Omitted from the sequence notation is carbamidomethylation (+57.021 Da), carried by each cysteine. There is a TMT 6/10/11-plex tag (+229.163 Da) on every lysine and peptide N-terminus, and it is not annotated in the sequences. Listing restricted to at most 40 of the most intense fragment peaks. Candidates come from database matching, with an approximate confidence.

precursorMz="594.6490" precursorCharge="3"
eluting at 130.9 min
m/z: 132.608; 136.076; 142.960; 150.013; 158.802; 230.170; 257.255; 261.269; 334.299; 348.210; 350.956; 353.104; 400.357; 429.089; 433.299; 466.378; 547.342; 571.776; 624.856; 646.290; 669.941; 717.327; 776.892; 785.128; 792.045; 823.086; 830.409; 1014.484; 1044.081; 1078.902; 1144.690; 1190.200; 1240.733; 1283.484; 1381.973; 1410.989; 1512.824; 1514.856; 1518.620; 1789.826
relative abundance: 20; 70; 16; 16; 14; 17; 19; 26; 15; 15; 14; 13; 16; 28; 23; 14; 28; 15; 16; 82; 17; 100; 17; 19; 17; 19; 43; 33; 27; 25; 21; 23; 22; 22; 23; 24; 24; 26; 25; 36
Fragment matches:
ion	m/z
immonium Y	136.076
tag ion	230.170
y2	433.299
y3	547.342
b4	646.290
b5	717.327
b6	830.409
Peptide matches:
1. DADDAIYELNGK [90%]
Modifications: only the fixed ones | Chemical formula: C72[13C]8H126N16[15N]2O27 | Precursor mass error: +0.2 ppm | Share of listed intensity explained: 35% | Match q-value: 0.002

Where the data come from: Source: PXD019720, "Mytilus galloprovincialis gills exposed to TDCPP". Organism(s): Mytilus galloprovincialis. Proteins were proteolysed with trypsin. The experiment used LTQ Orbitrap Elite as its mass spectrometer.